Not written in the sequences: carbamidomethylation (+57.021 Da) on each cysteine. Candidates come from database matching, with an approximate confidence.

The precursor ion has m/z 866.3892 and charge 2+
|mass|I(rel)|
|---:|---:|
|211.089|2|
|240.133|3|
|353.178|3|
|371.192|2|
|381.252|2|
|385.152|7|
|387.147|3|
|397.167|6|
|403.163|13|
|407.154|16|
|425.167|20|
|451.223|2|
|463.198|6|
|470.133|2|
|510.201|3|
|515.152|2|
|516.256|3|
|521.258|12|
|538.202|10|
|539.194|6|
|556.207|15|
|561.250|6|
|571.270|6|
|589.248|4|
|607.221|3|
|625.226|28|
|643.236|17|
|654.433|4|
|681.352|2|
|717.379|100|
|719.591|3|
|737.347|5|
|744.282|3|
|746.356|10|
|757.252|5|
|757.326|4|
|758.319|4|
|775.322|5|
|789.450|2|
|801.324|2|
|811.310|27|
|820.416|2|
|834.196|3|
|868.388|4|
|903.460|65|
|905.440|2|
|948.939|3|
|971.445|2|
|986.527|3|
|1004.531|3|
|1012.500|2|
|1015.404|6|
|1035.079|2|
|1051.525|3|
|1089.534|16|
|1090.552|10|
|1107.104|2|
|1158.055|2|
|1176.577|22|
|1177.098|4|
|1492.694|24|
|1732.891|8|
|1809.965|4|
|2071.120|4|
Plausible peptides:
  (pyro)-QEPSMSWWPVSSAEK: very high
Modifications: cyclisation to pyroglutamate on the N-terminus
Molecular formula: C78H110N18O25S
Error: +1.6 ppm
Intensity explained: 69%
Backbone bonds with an ion: 7 of 14
Protein match: Integrin alpha-7 (ITGA7, Q13683)
Residues: 972-986
Observed mass: 1730.764 Da
Residues the ladder does not order: Q1-E2, P3-S4, P9-V10, S11-K15
Ion assignments: [(717.379, "y_7"), (903.460, "y_8"), (625.226, "b_6-18"), (811.310, "b_7-18"), (1176.577, "y_10"), (425.167, "b_4"), (643.236, "b_6"), (1089.534, "y_9"), (407.154, "b_4-18"), (556.207, "b_5"), (403.163, "internal PSMS"), (521.258, "y_5"), (746.356, "y_13^2"), (538.202, "b_5-18"), (571.270, "internal PVSSAE"), (1015.404, "b_8"), (775.322, "internal PSMSWW"), (737.347, "y_13-18^2"), (589.248, "internal PSMSW"), (371.192, "internal PVSS")]

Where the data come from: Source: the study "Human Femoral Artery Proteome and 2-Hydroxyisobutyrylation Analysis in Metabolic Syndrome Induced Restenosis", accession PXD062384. Source species: Homo sapiens. The proteins were cleaved with trypsin. The peptides were measured on timsTOF Pro. Multiply charged fragments may be listed at their singly charged m/z, since the data were charge-deconvoluted.